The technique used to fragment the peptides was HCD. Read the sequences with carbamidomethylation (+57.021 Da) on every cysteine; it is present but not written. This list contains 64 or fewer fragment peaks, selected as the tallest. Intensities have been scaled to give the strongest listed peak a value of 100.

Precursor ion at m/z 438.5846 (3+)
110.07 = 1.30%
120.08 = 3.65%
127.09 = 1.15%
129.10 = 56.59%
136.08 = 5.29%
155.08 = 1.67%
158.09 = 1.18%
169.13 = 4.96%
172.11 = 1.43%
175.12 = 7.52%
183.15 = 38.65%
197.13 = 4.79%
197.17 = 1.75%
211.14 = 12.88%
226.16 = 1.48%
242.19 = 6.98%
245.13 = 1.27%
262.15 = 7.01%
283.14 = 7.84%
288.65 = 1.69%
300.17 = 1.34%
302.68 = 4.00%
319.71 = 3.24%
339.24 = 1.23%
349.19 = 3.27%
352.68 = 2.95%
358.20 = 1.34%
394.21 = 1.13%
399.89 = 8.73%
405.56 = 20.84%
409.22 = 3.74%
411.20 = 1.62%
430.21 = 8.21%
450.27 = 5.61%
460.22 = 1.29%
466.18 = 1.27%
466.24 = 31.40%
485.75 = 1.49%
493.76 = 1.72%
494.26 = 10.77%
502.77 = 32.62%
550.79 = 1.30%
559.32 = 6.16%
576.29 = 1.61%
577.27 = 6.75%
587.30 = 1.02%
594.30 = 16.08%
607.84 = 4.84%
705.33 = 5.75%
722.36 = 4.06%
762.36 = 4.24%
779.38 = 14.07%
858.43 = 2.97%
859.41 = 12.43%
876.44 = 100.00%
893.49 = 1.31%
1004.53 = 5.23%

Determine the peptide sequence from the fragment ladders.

A precursor at m/z 438.5846 with charge 3+ means a neutral mass of 1312.732 Da.

y ions: C-terminus first, starting mass water plus a proton (19.018):
y1 175.12: +156.10 = R
y2 262.15: +87.03 = S
y3 409.22: +147.07 = F
y4 466.24: +57.02 = G
y5 594.30: +128.06 = Q
y6 722.36: +128.06 = Q
y7 779.38: +57.02 = G
y8 876.44: +97.06 = P
y9 1004.53: +128.09 = K
Remaining mass between the last y ion and MH+: 309.21 = a stretch that the mass alone does not identify

Sequence with mass gaps: {309.21}KPGQQGFSR.

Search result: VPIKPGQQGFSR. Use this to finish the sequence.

309.21 = VPI (calculated 309.205)
Calculated mass 1312.725 Da; observed 1312.732 Da.

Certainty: 0.99
Annotated peaks: y1 +R at 175.12, y2 +S at 262.15, y3 +F at 409.22, y4 +G at 466.24, y5 +Q at 594.30, y6 +Q at 722.36, y7 +G at 779.38, y8 +P at 876.44, y9 +K at 1004.53, y9++ at 502.77, y10++ +I at 559.32, y11++ +P at 607.84, y11+++ at 405.56, b2 +VP at 197.13, y1-NH3 at 158.09, y2-NH3 at 245.13, y5-H2O at 576.29, y5-NH3 at 577.27, y5-H2O++ at 288.65, y6-NH3 at 705.33, y6-H2O++ at 352.68, y7-NH3 at 762.36, y8-H2O at 858.43, y8-NH3 at 859.41, y8-NH3++ at 430.21, y9-H2O++ at 493.76, y9-NH3++ at 494.26, y10-NH3++ at 550.79, b4-NH3++ at 211.14, a2 at 169.13, internal PG-CO at 127.09, internal PG at 155.08, internal KP at 226.16, internal IK at 242.19, internal PGQ at 283.14, internal PIK at 339.24, internal PGQQ at 411.20, imm F at 120.08